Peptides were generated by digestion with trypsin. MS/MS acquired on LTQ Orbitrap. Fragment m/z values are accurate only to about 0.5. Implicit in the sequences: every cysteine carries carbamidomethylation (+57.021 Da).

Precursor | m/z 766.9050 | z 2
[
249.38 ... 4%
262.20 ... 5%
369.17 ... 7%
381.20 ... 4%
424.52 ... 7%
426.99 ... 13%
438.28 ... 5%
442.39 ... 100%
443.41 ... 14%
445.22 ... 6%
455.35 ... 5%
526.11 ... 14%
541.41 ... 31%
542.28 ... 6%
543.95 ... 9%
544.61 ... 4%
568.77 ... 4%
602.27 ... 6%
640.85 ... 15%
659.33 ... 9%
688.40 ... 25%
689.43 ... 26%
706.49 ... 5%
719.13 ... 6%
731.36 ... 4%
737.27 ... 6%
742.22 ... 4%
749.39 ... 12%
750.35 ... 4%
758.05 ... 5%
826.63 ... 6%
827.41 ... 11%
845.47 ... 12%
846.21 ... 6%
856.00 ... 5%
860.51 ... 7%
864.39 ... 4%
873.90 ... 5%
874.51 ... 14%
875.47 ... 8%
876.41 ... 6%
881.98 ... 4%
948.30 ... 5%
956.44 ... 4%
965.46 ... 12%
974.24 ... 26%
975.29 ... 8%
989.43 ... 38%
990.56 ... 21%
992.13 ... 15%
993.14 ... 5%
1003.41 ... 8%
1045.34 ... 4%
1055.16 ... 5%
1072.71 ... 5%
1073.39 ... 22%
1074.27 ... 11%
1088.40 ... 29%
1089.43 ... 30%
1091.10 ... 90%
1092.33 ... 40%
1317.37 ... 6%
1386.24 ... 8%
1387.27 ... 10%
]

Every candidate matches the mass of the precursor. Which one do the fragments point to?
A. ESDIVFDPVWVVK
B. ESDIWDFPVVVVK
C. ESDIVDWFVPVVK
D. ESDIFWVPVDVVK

C

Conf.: 0.99
Fragment annotation: 426.99 -> b4-H2O+; 442.39 -> y4+; 443.41 -> y4+ iso1; 445.22 -> b4+; 526.11 -> b5-H2O+; 541.41 -> y5+; 542.28 -> y5+ iso1; 543.95 -> b5+; 659.33 -> b6+; 688.40 -> y6+; 758.05 -> precursor-H2O++; 827.41 -> b7-H2O+; 845.47 -> b7+; 874.51 -> y7+; 875.47 -> y7+ iso1; 974.24 -> b8-H2O+; 975.29 -> b8-H2O+ iso1; 989.43 -> y8+; 990.56 -> y8+ iso1; 992.13 -> b8+; 993.14 -> b8+ iso1; 1073.39 -> b9-H2O+; 1074.27 -> b9-H2O+ iso1; 1088.40 -> y9+